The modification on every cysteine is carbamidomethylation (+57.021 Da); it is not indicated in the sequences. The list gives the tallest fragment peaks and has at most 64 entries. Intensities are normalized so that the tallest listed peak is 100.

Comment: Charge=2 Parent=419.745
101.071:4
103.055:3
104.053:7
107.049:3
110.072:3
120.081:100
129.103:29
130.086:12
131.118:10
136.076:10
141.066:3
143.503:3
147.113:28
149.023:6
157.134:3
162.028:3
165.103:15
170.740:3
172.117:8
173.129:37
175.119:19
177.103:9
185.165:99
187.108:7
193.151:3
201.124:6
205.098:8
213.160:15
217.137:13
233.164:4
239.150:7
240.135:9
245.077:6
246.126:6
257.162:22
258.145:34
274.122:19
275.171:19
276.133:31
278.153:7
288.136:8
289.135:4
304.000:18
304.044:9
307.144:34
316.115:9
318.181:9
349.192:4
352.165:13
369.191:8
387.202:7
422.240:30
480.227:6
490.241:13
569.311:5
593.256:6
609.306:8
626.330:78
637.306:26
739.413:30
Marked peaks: y1 +K 147.113; y2 +Q 275.171; y3 +F 422.240; y4 +F 569.311; y5 +G 626.330; y6 +L 739.413; b2 +VL 213.160; y1-18 129.103; y1-17 130.086; y2-18 257.162; y2-17 258.145; y5-17 609.306; a2 185.165; int. GF-28 177.103; int. GF 205.098; int. FQ 276.133; int. LGF 318.181; int. GFF 352.165; int. GFFQ 480.227; Imm-Q 101.071; Imm-F 120.081
Assignment: VLGFFQK
Conf.: 99%
PTMs: none
Elemental formula: C42H63N9O9
Calculated mass: 837.4749 Da
Bonds covered: 6 of 6
From protein: NADH-quinone oxidoreductase subunit H (nuoH, A0AAI8MLI9)
Protein's organism: Helicobacter cinaedi
Observed mass: 837.475 Da
Order not fixed by the main ion series: none

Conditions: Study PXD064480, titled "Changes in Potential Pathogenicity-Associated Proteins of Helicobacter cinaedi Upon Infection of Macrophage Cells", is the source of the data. Source organism: Helicobacter cinaedi CCUG 18818 = ATCC BAA-847. The protease used was trypsin. The peptides were measured on Q Exactive HF.